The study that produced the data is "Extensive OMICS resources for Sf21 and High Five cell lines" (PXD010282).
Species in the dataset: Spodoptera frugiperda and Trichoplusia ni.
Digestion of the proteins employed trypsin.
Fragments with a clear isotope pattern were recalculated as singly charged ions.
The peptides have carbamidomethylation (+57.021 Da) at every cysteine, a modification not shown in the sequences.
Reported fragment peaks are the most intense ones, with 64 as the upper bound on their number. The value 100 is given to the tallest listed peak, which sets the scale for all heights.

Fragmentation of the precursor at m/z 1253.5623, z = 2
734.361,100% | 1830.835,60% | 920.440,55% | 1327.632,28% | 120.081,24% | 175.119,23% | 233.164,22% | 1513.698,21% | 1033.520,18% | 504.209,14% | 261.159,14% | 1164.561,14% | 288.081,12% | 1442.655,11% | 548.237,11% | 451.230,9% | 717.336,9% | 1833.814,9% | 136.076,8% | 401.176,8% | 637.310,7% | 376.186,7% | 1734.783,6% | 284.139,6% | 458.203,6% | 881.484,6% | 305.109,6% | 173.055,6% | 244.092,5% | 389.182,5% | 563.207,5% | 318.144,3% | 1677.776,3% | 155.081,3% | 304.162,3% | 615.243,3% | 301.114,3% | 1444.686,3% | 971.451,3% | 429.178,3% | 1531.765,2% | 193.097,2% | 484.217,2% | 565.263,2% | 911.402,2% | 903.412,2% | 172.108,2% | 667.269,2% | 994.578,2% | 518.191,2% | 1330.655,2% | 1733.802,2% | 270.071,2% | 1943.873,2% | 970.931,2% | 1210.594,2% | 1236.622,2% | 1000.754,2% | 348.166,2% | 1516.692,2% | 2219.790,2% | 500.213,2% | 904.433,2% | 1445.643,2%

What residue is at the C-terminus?
That is arginine (R).

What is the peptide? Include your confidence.
1. FLDGDQPGYADYMIWPWFER [confident, 99%]

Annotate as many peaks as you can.
734.361 = y5, 1830.835 = y14, 920.440 = y6, 1327.632 = y9, 120.081 = immonium F, 175.119 = y1, 233.164 = a2, 1513.698 = y11, 1033.520 = y7, 504.209 = int PGYAD, 261.159 = b2, 1164.561 = y8, 288.081 = int DGD, 1442.655 = y10, 548.237 = b5, 451.230 = y3, 717.336 = y5-NH3, 136.076 = immonium Y, 637.310 = y4, 376.186 = b3, 284.139 = int WP, 173.055 = int DG, 244.092 = int DQ, 389.182 = int PGYA, 318.144 = int PGY, 155.081 = int PG, 304.162 = y2, 301.114 = int GDQ, 903.412 = y6-NH3, 667.269 = int PGYADY

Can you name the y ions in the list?
y1, y2, y3, y4, y5, y6, y7, y8, y9, y10, y11 and y14.

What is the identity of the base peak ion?
mz=734.361; ion=y5; description=the last 5 residues (PWFER), charge 1+

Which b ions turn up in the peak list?
b2, b3 and b5.

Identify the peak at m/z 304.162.
The signal at m/z 304.162 corresponds to y2, namely the last 2 residues (ER), charge 1+.